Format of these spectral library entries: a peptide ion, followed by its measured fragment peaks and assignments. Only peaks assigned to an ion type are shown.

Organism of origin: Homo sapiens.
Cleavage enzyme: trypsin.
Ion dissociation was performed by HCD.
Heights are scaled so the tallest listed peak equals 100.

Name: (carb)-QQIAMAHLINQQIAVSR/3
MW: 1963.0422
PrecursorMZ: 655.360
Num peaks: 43
101.072 29 Imm-Q
110.072 21 Imm-H
144.077 38 a1
172.072 100 b1
175.120 12 y1
209.104 8 int(AH)
243.110 6 int(NQ)
257.125 8 int(QQ)
262.152 18 y2
283.104 36 b2-NH3
300.131 57 b2
322.188 3 int(AHL)
340.145 7 int(MAH)
361.220 17 y3
371.168 3 int(NQQ)
396.189 14 b3-NH3
411.182 13 int(AMAH)
413.216 15 b3
432.258 52 y4
453.229 7 int(MAHL)
467.226 4 b4-NH3
484.253 7 b4
545.342 51 y5
639.871 7 y11^2
673.402 28 y6
740.909 4 y13^2
776.428 16 y14^2
784.434 4 y7-NH3
801.461 16 y7
832.970 13 y15^2
887.994 4 y16-H2O^2
888.486 7 y16-NH3^2
896.999 4 y16^2
898.478 3 y8-NH3
915.504 50 y8
919.448 7 b8-NH3
936.475 10 b8
1011.560 8 y9-NH3
1028.588 39 y9
1032.532 9 b9-NH3
1049.561 6 b9
1141.672 37 y10
1278.731 8 y11
Estimated probability: 0.99

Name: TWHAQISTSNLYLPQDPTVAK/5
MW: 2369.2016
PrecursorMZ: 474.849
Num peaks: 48
129.103 26 y1-H2O
130.087 17 y1-NH3
136.077 100 Imm-Y
143.119 18 int(VA-CO)
147.114 22 y1
171.077 8 int(ST-H2O)
171.114 10 int(VA)
181.098 14 int(PT-H2O)
189.088 9 int(ST)
198.125 8 int(PQ-CO)
199.109 7 int(PT)
200.141 12 y2-H2O
201.125 7 y2-NH3
202.084 7 int(SN)
218.151 31 y2
226.120 38 int(PQ)
228.136 7 int(NL)
244.094 8 int(QD)
249.161 33 y5-H2O^2
258.165 17 y5^2
277.157 10 int(LY)
280.167 13 int(PTV-H2O)
298.179 10 int(PTV)
317.220 22 y3
337.163 7 int(HAQ)
341.148 79 int(PQD)
369.216 12 int(PTVA)
400.260 8 y4-H2O
418.269 17 y4
419.228 18 y8-H2O^2
425.198 10 b3
428.240 27 y8^2
454.232 8 b8-H2O^2
496.236 7 b4
497.311 34 y5-H2O
515.322 89 y5
611.306 7 b11-H2O^2
612.342 12 y6-H2O
620.312 11 b11^2
624.292 21 b5
630.351 19 y6
719.368 7 b6-H2O
737.377 27 b6
741.388 9 y7-NH3
806.397 8 b7-H2O
824.410 7 b7
855.463 16 y8
1126.537 12 b10
Estimated probability: 0.99